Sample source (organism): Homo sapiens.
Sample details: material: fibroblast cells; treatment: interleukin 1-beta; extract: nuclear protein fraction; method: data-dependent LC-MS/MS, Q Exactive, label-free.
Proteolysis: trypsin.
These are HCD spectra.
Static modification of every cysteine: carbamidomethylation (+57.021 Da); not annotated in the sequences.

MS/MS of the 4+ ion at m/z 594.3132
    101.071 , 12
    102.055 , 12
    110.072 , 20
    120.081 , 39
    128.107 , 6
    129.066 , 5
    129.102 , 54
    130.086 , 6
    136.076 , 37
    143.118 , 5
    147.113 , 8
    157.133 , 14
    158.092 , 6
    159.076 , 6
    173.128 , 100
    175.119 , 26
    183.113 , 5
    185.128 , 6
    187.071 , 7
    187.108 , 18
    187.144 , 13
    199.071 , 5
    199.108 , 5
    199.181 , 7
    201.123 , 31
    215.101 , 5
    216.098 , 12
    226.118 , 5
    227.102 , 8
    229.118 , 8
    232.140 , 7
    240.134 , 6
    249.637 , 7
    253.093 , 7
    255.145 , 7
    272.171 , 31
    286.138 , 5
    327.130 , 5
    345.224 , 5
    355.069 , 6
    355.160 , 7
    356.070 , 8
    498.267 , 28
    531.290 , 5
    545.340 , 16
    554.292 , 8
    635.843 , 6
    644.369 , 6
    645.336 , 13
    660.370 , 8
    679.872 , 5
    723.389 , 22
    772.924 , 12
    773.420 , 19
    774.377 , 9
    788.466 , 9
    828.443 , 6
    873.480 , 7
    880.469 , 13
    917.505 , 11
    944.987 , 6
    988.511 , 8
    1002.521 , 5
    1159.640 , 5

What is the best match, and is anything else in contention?
#1 SLADVESQVSAQNKEKDTVLGR: 0.99

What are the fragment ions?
{"173.128": "a2", "201.123": "b2", "175.119": "y1", "723.389": "y13^2", "773.420": "y14^2 13C", "545.340": "y5", "880.469": "y16^2", "101.071": "Imm-Q", "102.055": "Imm-E", "772.924": "y14^2", "917.505": "y8", "788.466": "y7", "660.370": "y6", "232.140": "y2", "635.843": "y11-NH3^2", "944.987": "y17^2", "828.443": "y15-NH3^2", "158.092": "y1-NH3", "679.872": "y12^2", "286.138": "int ADV", "183.113": "b2-H2O", "345.224": "y3", "1159.640": "y10"}